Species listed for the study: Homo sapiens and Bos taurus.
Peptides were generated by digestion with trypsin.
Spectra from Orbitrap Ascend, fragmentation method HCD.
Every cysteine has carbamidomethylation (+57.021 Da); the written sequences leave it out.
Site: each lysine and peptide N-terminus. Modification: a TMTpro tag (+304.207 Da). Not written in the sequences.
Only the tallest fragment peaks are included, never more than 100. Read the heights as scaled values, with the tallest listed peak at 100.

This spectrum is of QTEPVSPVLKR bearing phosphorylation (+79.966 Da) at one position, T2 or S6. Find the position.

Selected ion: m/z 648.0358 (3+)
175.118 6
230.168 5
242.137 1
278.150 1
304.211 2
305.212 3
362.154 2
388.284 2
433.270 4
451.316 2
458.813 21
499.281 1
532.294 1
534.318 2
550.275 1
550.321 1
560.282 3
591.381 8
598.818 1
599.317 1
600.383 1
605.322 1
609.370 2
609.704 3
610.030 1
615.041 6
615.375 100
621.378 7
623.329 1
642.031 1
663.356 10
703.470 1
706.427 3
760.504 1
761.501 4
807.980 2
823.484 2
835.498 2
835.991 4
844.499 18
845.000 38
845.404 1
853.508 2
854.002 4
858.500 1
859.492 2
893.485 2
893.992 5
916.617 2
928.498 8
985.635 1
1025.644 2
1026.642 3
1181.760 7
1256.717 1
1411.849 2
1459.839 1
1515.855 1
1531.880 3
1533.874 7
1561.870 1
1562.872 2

Localized to S6: QTEPVS[Phospho]PVLKR. Localization to S6 is in line with b2 at 534.318 and b3 at 663.356; localization to T2 is not.

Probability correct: 0.99
Matched peaks: 175.118 (y1) | 304.211 (y2^2) | 916.617 (y5) | 458.813 (y5^2) | 433.270 (b1) | 534.318 (b2) | 663.356 (b3) | 703.470 (y3-NH3) | 985.635 (y6-H3PO4) | 1181.760 (y8-H3PO4) | 591.381 (y8-H3PO4^2) | 1411.849 (y10-H3PO4) | 706.427 (y10-H3PO4^2) | 928.498 (b6-H3PO4) | 835.498 (b10-H3PO4^2) | 615.375 (precursor-H3PO4^3) | 642.031 (precursor-H2O^3) | 305.212 (whole tag)